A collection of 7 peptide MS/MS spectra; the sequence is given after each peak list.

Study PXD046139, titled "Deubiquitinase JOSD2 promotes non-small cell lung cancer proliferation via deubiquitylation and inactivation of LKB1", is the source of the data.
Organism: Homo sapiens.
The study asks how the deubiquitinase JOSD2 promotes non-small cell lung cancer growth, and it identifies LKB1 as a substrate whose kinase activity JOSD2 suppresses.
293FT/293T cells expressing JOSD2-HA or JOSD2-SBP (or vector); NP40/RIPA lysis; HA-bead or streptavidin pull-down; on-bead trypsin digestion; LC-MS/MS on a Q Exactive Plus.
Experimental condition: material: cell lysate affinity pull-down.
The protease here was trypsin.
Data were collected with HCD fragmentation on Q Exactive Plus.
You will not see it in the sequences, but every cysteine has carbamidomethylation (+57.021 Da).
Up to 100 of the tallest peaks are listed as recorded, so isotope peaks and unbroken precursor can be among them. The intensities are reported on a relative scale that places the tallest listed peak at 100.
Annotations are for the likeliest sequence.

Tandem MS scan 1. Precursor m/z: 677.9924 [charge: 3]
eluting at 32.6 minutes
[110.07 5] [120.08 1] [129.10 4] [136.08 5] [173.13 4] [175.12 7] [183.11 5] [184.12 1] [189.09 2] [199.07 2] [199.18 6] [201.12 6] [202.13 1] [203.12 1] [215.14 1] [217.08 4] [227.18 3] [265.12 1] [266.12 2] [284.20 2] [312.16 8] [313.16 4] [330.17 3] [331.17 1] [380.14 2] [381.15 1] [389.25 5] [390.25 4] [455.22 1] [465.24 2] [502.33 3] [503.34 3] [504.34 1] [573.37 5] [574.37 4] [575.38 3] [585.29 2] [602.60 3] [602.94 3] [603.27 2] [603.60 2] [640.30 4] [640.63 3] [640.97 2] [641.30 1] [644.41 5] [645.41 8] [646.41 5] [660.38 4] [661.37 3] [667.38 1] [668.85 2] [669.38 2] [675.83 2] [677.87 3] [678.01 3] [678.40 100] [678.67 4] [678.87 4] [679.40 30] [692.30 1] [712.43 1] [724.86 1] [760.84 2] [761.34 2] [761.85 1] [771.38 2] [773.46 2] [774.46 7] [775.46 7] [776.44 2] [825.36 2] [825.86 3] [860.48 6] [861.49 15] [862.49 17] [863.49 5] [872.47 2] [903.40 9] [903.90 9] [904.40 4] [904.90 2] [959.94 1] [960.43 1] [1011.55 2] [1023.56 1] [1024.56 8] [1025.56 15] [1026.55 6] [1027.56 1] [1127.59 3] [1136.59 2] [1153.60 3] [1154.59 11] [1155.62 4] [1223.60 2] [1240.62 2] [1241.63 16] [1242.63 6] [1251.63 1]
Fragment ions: 175.12 y(1) | 585.29 y(4) | 771.38 y(5) | 692.30 y(10)++ | 760.84 y(11)++ | 825.36 y(12)++ | 903.40 y(14)++ | 602.60 y(14)+++ | 959.94 y(15)++ | 640.30 y(15)+++ | 227.18 b(2) | 284.20 b(3) | 199.18 a(2) | 110.07 immonium H | 602.94 y(14)+++ isotope | 603.27 y(14)+++ 2nd isotope | 640.63 y(15)+++ isotope | 640.97 y(15)+++ 2nd isotope | 641.30 y(15)+++ 3rd isotope | 761.34 y(11)++ isotope | 761.85 y(11)++ 2nd isotope | 825.86 y(12)++ isotope | 903.90 y(14)++ isotope | 904.40 y(14)++ 2nd isotope | 904.90 y(14)++ 3rd isotope
Shortlist:
  LLGVEHSQMEHWLCHR [90%]
Error: -0.7 ppm | Protein match: Unconventional myosin-Vb (MYO5B, Q9ULV0)

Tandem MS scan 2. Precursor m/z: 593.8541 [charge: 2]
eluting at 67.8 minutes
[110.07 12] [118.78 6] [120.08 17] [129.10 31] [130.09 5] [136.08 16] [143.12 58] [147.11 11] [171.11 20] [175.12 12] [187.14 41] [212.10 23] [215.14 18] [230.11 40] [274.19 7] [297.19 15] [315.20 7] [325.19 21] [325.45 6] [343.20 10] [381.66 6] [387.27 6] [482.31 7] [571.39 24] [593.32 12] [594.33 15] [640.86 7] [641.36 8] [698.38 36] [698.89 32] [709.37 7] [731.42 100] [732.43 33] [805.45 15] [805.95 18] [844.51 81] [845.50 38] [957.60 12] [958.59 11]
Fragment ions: 175.12 y(1) | 274.19 y(2) | 387.27 y(3) | 571.39 y(5) | 731.42 y(6) | 844.51 y(7) | 957.60 y(8) | 230.11 b(3) | 343.20 b(4) | 212.10 b(3)-H2O | 325.19 b(4)-H2O | 315.20 a(4) | 187.14 TL-CO internal | 215.14 TL internal | 732.43 y(6) isotope | 845.50 y(7) isotope | 958.59 y(8) isotope
Shortlist:
  GATLLCALLVR [99%]
Error: +2.8 ppm | Protein match: Neuralized-like protein 4 (NEURL4, Q96JN8)

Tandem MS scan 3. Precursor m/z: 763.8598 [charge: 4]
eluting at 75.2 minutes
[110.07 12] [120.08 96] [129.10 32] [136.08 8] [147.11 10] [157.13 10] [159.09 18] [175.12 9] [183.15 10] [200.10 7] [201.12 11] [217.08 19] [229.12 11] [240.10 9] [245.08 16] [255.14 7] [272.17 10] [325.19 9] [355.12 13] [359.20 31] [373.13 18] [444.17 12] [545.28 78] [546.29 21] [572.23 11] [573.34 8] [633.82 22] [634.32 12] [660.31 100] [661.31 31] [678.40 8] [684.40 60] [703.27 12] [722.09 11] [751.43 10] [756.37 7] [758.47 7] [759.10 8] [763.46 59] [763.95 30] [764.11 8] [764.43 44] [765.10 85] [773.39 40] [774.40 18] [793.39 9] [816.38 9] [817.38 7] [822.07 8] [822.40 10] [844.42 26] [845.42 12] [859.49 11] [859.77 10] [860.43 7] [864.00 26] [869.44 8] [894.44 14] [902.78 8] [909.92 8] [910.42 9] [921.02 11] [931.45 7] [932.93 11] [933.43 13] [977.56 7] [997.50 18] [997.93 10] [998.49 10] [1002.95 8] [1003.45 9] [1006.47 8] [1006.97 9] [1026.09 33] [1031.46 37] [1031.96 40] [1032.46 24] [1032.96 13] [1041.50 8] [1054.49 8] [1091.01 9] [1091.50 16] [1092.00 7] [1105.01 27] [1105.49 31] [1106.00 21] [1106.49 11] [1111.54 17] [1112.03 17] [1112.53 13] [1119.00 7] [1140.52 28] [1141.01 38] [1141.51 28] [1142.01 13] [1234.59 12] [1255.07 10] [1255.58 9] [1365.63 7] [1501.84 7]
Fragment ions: 175.12 y(1) | 272.17 y(2) | 359.20 y(3) | 545.28 y(4) | 660.31 y(5) | 773.39 y(6) | 844.42 y(7) | 1234.59 y(11) | 1365.63 y(12) | 932.93 y(17)++ | 1006.47 y(18)++ | 1111.54 y(20)++ | 245.08 b(2) | 373.13 b(3) | 444.17 b(4) | 572.23 b(5) | 703.27 b(6) | 1041.50 b(9) | 909.92 b(16)++ | 1002.95 b(18)++ | 1031.46 b(19)++ | 1105.01 b(20)++ | 1140.52 b(21)++ | 255.14 y(2)-NH3 | 756.37 y(6)-NH3 | 1054.49 y(19)-NH3++ | 355.12 b(3)-H2O | 217.08 a(2) | 200.10 QA internal | 201.12 LD-CO internal | 229.12 LD internal | 110.07 immonium H | 120.08 immonium F | 159.09 immonium W | 546.29 y(4) isotope | 661.31 y(5) isotope | 774.40 y(6) isotope | 845.42 y(7) isotope | 910.42 b(16)++ isotope | 933.43 y(17)++ isotope | 1003.45 b(18)++ isotope | 1006.97 y(18)++ isotope | 1031.96 b(19)++ isotope | 1032.46 b(19)++ 2nd isotope | 1032.96 b(19)++ 3rd isotope | 1112.03 y(20)++ isotope | 1112.53 y(20)++ 2nd isotope | 1141.01 b(21)++ isotope | 1141.51 b(21)++ 2nd isotope | 1142.01 b(21)++ 3rd isotope
Shortlist:
  DEQAQMKPIFSFAGHMGEGFALDWSPR [99%]
Error: +3.1 ppm | Protein match: Glutamate-rich WD repeat-containing protein 1 (GRWD1, Q9BQ67)

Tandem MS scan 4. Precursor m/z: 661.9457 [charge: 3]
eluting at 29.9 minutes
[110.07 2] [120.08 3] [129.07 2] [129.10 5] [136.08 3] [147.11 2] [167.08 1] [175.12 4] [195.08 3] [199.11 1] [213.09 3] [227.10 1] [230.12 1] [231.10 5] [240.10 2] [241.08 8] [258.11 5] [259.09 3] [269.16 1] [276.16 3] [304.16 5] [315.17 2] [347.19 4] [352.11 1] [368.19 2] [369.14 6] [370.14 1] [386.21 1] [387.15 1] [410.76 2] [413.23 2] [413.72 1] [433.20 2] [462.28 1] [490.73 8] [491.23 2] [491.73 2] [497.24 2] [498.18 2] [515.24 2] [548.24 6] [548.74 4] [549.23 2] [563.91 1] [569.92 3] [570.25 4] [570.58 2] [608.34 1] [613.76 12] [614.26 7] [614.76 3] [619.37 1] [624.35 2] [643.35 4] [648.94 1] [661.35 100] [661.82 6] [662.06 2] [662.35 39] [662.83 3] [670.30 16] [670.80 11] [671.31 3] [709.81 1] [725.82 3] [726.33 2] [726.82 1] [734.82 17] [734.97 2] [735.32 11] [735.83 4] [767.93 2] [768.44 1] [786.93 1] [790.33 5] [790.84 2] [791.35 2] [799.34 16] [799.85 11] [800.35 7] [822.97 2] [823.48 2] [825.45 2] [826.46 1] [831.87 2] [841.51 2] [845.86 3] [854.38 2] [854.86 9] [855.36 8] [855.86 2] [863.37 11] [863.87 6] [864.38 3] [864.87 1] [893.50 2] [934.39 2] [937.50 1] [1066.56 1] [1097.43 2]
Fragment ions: 175.12 y(1) | 304.16 y(2) | 433.20 y(3) | 490.73 y(7)++ | 548.24 y(8)++ | 613.76 y(9)++ | 670.30 y(10)++ | 734.82 y(11)++ | 799.34 y(12)++ | 863.37 y(13)++ | 259.09 b(2) | 387.15 b(3) | 725.82 y(11)-H2O++ | 790.33 y(12)-H2O++ | 854.86 y(13)-NH3++ | 241.08 b(2)-H2O | 369.14 b(3)-H2O | 498.18 b(4)-H2O | 231.10 a(2) | 230.12 EQ-CO internal | 240.10 EQ-H2O internal | 258.11 EQ internal | 120.08 immonium F | 491.23 y(7)++ isotope | 491.73 y(7)++ 2nd isotope | 548.74 y(8)++ isotope | 614.26 y(9)++ isotope | 614.76 y(9)++ 2nd isotope | 670.80 y(10)++ isotope | 671.31 y(10)++ 2nd isotope | 726.33 y(11)-H2O++ isotope | 735.32 y(11)++ isotope | 735.83 y(11)++ 2nd isotope | 790.84 y(12)-H2O++ isotope | 799.85 y(12)++ isotope | 800.35 y(12)++ 2nd isotope | 855.36 y(13)-NH3++ isotope | 855.86 y(13)-NH3++ 2nd isotope | 863.87 y(13)++ isotope | 864.38 y(13)++ 2nd isotope | 864.87 y(13)++ 3rd isotope
Shortlist:
  EEQEELMDFERDEER [99%]
Error: -0.6 ppm | Protein match: U4/U6.U5 tri-snRNP-associated protein 1 (SART1, O43290)

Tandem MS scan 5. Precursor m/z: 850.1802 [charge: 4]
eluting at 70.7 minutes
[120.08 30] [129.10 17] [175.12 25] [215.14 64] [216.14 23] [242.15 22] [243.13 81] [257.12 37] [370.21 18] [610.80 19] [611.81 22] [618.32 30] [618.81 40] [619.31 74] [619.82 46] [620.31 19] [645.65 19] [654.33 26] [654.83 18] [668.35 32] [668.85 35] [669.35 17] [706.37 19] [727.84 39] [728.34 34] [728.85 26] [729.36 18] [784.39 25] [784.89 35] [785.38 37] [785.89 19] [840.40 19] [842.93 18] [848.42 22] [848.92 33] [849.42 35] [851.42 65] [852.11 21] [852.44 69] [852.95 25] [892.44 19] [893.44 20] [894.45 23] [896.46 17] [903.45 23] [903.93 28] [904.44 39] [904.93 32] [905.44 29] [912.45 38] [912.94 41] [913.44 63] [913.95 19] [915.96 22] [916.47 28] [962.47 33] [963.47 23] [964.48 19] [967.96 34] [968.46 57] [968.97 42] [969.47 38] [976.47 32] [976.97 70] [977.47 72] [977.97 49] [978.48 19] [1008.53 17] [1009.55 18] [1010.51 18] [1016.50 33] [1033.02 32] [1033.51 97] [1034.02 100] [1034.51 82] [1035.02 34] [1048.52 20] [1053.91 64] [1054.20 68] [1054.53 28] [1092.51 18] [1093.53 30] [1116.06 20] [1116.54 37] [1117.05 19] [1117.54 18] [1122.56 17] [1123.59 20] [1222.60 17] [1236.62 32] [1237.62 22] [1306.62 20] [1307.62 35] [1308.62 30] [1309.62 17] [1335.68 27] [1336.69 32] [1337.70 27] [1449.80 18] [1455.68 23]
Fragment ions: 175.12 y(1) | 962.47 y(8) | 1306.62 y(11) | 243.13 b(2) | 894.45 b(8) | 618.32 b(11)++ | 852.44 b(15)++ | 916.47 b(16)++ | 668.35 b(6)-H2O | 215.14 a(2) | 370.21 LQQ internal | 120.08 immonium F | 216.14 a(2) isotope | 618.81 b(11)++ isotope | 669.35 b(6)-H2O isotope | 852.95 b(15)++ isotope | 963.47 y(8) isotope | 964.48 y(8) 2nd isotope
Shortlist:
  LELCAVHALNNVLQQQLFSQEAADEICKR [90%]
Error: -0.0 ppm | Protein match: Josephin-2 (JOSD2, Q8TAC2)

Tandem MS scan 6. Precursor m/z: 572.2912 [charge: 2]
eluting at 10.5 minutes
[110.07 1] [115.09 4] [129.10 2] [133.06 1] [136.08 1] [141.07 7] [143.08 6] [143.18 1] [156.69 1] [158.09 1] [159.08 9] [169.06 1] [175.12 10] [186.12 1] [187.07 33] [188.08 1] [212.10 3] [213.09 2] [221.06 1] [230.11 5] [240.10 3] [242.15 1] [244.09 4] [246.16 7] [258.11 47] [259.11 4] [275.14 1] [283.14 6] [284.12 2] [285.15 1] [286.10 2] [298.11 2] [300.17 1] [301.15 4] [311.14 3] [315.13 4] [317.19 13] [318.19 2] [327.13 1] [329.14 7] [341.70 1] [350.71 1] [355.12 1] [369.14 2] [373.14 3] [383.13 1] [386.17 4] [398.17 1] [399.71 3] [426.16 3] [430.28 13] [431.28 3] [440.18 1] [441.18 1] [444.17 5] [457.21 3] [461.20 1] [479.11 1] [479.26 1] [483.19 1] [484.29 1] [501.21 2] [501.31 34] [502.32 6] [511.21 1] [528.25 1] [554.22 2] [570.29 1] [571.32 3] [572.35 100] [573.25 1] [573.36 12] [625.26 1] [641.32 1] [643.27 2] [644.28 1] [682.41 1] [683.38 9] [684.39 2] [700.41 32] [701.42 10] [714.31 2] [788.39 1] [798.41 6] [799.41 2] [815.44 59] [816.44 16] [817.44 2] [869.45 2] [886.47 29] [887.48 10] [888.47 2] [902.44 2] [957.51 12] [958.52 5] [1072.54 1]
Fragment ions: 175.12 y(1) | 246.16 y(2) | 317.19 y(3) | 430.28 y(4) | 501.31 y(5) | 700.41 y(7) | 350.71 y(7)++ | 815.44 y(8) | 886.47 y(9) | 957.51 y(10) | 479.26 y(10)++ | 1072.54 y(11) | 187.07 b(2) | 258.11 b(3) | 329.14 b(4) | 444.17 b(5) | 643.27 b(7) | 714.31 b(8) | 158.09 y(1)-NH3 | 300.17 y(3)-NH3 | 484.29 y(5)-NH3 | 683.38 y(7)-NH3 | 798.41 y(8)-NH3 | 399.71 y(8)-NH3++ | 869.45 y(9)-NH3 | 169.06 b(2)-H2O | 240.10 b(3)-H2O | 311.14 b(4)-H2O | 426.16 b(5)-H2O | 554.22 b(6)-H2O | 625.26 b(7)-H2O | 159.08 a(2) | 230.11 a(3) | 301.15 a(4) | 115.09 AA-CO internal | 143.08 AA internal | 244.09 DQ internal | 315.13 ADQ internal | 373.14 DAAD internal | 386.17 AADQ internal | 188.08 b(2) isotope | 259.11 b(3) isotope | 318.19 y(3) isotope | 431.28 y(4) isotope | 502.32 y(5) isotope | 644.28 b(7) isotope | 684.39 y(7)-NH3 isotope | 701.42 y(7) isotope | 799.41 y(8)-NH3 isotope | 816.44 y(8) isotope | 817.44 y(8) 2nd isotope | 887.48 y(9) isotope | 888.47 y(9) 2nd isotope | 958.52 y(10) isotope
Shortlist:
  ADAADQAALAAR [99%]
Error: -0.1 ppm | Protein match: Junctophilin-1 (JPH1, Q9HDC5)

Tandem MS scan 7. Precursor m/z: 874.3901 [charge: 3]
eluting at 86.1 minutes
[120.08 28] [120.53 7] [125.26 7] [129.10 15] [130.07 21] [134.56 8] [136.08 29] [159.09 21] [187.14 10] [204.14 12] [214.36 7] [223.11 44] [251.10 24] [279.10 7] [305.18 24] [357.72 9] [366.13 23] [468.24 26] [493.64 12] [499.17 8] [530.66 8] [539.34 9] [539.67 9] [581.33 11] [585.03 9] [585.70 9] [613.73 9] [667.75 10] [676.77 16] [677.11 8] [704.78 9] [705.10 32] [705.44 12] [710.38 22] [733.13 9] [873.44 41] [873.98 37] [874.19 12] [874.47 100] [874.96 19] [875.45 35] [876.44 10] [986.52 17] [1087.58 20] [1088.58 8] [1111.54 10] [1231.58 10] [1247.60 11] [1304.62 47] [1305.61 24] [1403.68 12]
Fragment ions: 204.14 y(2) | 305.18 y(3) | 468.24 y(4) | 581.33 y(5) | 710.38 y(6) | 986.52 y(8) | 1087.58 y(9) | 1247.60 y(10) | 1304.62 y(11) | 1403.68 y(12) | 251.10 b(2) | 366.13 b(3) | 129.10 y(1)-H2O | 223.11 a(2) | 279.10 YD internal | 136.08 immonium Y | 159.09 immonium W | 1088.58 y(9) isotope | 1305.61 y(11) isotope
Shortlist:
  SYDYGIDMWSVGCTLYELYTGK [99%]
Error: -0.7 ppm | Protein match: Serine/threonine-protein kinase PRP4 homolog (PRP4K, Q13523)